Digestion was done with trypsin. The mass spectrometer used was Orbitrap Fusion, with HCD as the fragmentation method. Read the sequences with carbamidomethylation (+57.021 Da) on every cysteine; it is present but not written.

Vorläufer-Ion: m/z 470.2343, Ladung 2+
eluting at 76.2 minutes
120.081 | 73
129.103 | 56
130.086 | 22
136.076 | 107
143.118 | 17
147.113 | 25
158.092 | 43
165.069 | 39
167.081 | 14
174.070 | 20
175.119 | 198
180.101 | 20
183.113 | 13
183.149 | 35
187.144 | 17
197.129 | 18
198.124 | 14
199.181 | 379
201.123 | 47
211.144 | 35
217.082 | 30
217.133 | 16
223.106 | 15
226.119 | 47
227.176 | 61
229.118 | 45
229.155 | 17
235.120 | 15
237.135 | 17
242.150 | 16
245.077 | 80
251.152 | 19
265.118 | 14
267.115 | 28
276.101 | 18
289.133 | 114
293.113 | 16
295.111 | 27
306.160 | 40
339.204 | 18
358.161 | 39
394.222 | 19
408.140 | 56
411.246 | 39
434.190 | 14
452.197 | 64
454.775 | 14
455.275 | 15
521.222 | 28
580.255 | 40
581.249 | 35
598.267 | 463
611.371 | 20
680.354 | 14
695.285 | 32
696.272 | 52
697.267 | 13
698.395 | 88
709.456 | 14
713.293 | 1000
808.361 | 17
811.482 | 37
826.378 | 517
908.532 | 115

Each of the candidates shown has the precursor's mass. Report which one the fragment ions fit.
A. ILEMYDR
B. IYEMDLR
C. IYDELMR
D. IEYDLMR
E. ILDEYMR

Choose E, ILDEYMR.

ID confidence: 99%
Labelled peaks: 136.08 [Y immonium] | 158.09 [y1-NH3] | 175.12 [y1] | 199.18 [a2] | 201.12 [internal-LD-CO] | 217.08 [internal-DE-CO] | 227.18 [b2] | 229.12 [internal-LD] | 245.08 [internal-DE] | 265.12 [internal-EY-CO] | 267.12 [internal-YM-CO] | 289.13 [y2-NH3] | 293.11 [internal-EY] | 295.11 [internal-YM] | 306.16 [y2] | 358.16 [internal-LDE] | 408.14 [internal-DEY] | 452.20 [y3-NH3] | 521.22 [internal-LDEY] | 580.26 [y4-H2O] | 598.27 [y4] | 695.29 [y5-H2O] | 696.27 [y5-NH3] | 713.29 [y5] | 808.36 [y6-H2O] | 826.38 [y6]